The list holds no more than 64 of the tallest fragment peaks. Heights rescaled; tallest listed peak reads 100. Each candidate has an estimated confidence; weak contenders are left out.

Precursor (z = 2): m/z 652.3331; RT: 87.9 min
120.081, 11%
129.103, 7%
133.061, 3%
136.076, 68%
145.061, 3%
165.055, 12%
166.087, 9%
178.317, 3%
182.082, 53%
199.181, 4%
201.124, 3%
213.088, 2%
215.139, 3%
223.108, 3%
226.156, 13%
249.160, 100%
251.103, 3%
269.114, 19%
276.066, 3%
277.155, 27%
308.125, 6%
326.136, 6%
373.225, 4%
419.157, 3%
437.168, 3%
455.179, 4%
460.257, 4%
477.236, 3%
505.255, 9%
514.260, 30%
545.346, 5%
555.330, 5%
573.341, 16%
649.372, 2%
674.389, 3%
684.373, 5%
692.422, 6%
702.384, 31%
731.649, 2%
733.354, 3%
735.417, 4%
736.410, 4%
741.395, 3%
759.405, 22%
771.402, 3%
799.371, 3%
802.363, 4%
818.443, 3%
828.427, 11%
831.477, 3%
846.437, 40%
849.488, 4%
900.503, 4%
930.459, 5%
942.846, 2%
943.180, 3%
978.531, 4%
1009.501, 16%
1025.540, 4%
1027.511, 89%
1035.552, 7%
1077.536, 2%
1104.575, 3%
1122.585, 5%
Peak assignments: y(1) +Y at 182.082, y(2) +S at 269.114, y(3) +G at 326.136, y(4) +E at 455.179, y(7) +FSI at 802.363, y(8) +K at 930.459, y(9) +P at 1027.511, y(9)^2 at 514.260, b(2) +YL at 277.155, b(5) +PKF at 649.372, b(6) +S at 736.410, b(7) +I at 849.488, b(8) +E at 978.531, b(9) +G at 1035.552, b(10) +S at 1122.585, y(2)-18 at 251.103, y(3)-18 at 308.125, y(4)-18 at 437.168, y(9)-18 at 1009.501, y(9)-18^2 at 505.255, b(7)-18 at 831.477, b(10)-18 at 1104.575, a(2) at 249.160, internal GS at 145.061, internal SI at 201.124, internal PK at 226.156, internal PKF at 373.225, internal PKFS at 460.257, internal FSIE at 477.236, internal PKFSI at 573.341, internal PKFSIE at 702.384, imm(F) at 120.081, imm(Y) at 136.076
Putative IDs:
#1 YLPKFSIEGSY	near certain, 99%
PTMs: none; Formula: C63H90N12O18; Calculated monoisotopic mass: 1302.6496 Da; Error: +1.6 ppm; Backbone bonds with an ion: 9 of 10; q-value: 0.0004; Observed mass: 1302.652 Da

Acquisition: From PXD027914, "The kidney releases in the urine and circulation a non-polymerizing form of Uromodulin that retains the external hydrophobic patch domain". The specimen is from Homo sapiens. The enzyme used for digestion was chymotrypsin. Fragmentation used: HCD.